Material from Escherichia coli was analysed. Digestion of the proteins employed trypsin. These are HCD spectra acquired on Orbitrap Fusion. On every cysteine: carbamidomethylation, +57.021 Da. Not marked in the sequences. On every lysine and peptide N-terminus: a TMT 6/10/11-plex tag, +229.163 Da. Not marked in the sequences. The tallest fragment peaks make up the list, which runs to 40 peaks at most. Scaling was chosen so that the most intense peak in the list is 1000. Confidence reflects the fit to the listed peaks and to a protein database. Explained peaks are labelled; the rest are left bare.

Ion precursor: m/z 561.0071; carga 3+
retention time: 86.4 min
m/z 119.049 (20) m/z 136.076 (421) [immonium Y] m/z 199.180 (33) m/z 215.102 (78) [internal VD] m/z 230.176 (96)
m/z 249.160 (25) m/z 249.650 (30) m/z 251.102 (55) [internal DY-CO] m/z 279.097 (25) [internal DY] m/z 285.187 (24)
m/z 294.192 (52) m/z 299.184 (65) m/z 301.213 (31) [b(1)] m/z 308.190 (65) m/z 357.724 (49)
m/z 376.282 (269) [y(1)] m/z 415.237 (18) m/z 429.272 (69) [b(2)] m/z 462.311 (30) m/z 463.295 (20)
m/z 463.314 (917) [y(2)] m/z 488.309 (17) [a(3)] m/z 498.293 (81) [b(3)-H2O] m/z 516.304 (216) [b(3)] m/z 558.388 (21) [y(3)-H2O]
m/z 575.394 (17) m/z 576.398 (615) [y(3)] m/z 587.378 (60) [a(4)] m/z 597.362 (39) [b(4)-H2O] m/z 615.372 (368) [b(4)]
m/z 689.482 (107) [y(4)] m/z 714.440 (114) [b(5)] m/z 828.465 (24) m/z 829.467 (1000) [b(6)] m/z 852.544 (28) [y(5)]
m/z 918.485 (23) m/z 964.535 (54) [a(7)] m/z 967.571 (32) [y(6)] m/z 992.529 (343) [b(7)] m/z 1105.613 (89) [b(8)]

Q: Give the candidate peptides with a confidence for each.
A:
  AQSVVDYLISK	99%

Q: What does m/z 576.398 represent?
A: Assignment for m/z 576.398: y(3), i.e. the last 3 residues (ISK), charge 1+.